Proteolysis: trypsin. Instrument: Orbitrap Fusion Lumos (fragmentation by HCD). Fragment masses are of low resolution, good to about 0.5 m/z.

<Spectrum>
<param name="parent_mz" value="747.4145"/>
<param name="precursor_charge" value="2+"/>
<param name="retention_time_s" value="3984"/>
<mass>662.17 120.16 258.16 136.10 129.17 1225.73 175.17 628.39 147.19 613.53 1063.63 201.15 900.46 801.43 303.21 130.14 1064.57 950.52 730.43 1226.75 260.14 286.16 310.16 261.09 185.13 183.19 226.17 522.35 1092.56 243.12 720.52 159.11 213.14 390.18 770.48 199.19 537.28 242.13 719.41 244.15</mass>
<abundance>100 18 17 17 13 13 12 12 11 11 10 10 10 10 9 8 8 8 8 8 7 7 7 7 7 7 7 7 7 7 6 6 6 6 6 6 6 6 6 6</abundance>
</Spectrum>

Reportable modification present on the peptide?
No, there is none to report.

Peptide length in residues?
Length: 14 residues.

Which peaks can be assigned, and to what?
[(147.19, "y1"), (260.14, "y2"), (730.43, "y6"), (801.43, "y7"), (900.46, "y8"), (1225.73, "y11"), (613.53, "y11(2+)"), (662.17, "y12(2+)"), (129.17, "y1-H2O"), (242.13, "y2-H2O"), (243.12, "y2-NH3"), (1226.75, "y11 iso1")]

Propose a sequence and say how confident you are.
GNPPDIVAVEELLK, 0.99

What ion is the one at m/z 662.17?
m/z 662.17 is assigned as y12(2+), that is, the last 12 residues (PPDIVAVEELLK), charge 2+.

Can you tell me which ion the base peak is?
The ion observed at m/z 662.17 is y12(2+). It represents the last 12 residues (PPDIVAVEELLK), charge 2+.

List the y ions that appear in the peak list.
y1, y2, y6, y7, y8, y11 and y12.